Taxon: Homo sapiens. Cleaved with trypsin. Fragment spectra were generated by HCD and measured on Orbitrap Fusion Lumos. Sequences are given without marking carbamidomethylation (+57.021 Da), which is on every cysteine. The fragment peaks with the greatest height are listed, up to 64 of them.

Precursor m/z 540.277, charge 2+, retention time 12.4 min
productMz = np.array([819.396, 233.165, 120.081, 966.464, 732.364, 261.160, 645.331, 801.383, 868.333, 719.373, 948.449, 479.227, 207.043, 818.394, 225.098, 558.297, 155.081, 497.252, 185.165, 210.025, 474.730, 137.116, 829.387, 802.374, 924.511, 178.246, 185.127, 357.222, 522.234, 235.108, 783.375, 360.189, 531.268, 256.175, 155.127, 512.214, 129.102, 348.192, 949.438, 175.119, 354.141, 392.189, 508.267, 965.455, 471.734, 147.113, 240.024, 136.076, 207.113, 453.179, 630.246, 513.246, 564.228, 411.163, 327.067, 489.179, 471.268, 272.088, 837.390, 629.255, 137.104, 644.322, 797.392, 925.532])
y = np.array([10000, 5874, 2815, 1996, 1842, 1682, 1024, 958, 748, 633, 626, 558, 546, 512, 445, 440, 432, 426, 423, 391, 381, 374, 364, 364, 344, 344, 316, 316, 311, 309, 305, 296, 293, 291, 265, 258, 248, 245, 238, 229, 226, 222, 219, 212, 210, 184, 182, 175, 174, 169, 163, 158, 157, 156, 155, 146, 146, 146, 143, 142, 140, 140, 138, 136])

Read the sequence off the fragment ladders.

Charge 2+ and m/z 540.277 put the neutral mass of the precursor at 1078.539 Da.

Reading from the C-terminal end, the y series starts at water plus a proton (19.018):
y1 155.127: +136.109 = K(+8.01)
y2 256.175: +101.048 = T
y3 357.222: +101.047 = T
y4 471.268: +114.046 = N
y5 558.297: +87.029 = S
y6 645.331: +87.034 = S
y7 732.364: +87.033 = S
y8 819.396: +87.032 = S
y9 966.464: +147.068 = F
From the last y ion up to MH+: 113.08 = L/I

b series | from N-terminus | start H+ (1.007):
b2 261.160: +260.153 = a gap that could be F + L/I
b3 348.192: +87.032 = S

Assigned peptide LFSSSSNTTK[Label:13C(6)15N(2)], theoretical mass 1078.539 Da. The steps do not tell L from I, so the letters chosen there are not shown by the ladders.

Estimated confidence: 0.99
Identified fragments: 155.13 (y1) | 256.18 (y2) | 357.22 (y3) | 471.27 (y4) | 558.30 (y5) | 645.33 (y6) | 732.36 (y7) | 819.40 (y8) | 966.46 (y9) | 261.16 (b2) | 348.19 (b3) | 137.12 (y1-H2O) | 801.38 (y8-H2O) | 802.37 (y8-NH3) | 948.45 (y9-H2O) | 949.44 (y9-NH3) | 474.73 (y9-H2O++) | 233.17 (a2) | 531.27 (precursor-H2O++) | 207.11 (int FS-CO) | 235.11 (int FS) | 120.08 (imm. F)